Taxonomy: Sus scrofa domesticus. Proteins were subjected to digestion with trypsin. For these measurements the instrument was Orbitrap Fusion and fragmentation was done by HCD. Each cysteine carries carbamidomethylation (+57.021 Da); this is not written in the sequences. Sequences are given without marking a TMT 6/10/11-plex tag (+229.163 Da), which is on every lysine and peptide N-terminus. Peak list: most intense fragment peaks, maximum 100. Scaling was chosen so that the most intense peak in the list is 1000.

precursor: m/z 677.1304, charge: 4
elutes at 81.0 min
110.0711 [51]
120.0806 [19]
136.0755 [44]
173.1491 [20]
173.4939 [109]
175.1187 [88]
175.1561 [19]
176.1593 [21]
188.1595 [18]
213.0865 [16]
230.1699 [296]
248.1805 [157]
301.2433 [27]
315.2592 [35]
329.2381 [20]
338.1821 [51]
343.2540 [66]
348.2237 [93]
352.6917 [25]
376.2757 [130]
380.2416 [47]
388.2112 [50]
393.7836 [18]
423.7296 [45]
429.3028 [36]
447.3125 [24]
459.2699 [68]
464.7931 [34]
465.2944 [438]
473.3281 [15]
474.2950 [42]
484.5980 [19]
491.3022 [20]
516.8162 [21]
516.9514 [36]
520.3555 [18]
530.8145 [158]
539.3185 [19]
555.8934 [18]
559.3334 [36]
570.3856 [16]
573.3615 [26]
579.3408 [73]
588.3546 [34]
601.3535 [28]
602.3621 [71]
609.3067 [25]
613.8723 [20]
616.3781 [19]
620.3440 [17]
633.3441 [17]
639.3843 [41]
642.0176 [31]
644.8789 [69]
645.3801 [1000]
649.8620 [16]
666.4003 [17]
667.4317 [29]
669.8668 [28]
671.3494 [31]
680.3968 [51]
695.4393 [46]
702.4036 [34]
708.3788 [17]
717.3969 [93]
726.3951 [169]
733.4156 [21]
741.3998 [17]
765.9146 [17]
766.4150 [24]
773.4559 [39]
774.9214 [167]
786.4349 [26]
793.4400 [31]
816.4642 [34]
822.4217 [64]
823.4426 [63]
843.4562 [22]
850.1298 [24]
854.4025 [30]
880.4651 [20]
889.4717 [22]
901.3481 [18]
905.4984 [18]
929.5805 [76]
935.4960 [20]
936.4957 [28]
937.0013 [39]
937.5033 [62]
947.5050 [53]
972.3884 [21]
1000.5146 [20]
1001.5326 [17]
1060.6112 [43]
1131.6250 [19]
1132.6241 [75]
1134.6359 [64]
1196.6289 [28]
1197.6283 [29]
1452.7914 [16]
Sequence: VKQDMPPPGGYGPIDYKR - very high, 99%
Mods: only the fixed ones | Molecular formula: C115[13C]12H200N27[15N]3O32S | Backbone bonds with an ion: 10 of 17 | Measured neutral mass: 2704.492 Da | Order taken from the database: K2-D4, P8-G10, P13-D15, Y16-K17
Assignments:
  136.0755 Imm-Y
  175.1187 y1
  230.1699 cleaved tag
  301.2433 a1
  329.2381 b1
  348.2237 y3^2+
  465.2944 b4^2+
  484.5980 y11^3+
  516.9514 y12^3+
  530.8145 b5^2+
  539.3185 y7^2+
  579.3408 b6^2+
  601.3535 int KQD
  695.4393 y3
  717.3969 y11-H2O^2+
  726.3951 y11^2+
  733.4156 b10^2+
  765.9146 y12-H2O^2+
  766.4150 y12-NH3^2+
  774.9214 y12^2+
  793.4400 y4-NH3
  823.4426 y13^2+
  843.4562 b12^2+
  929.5805 b4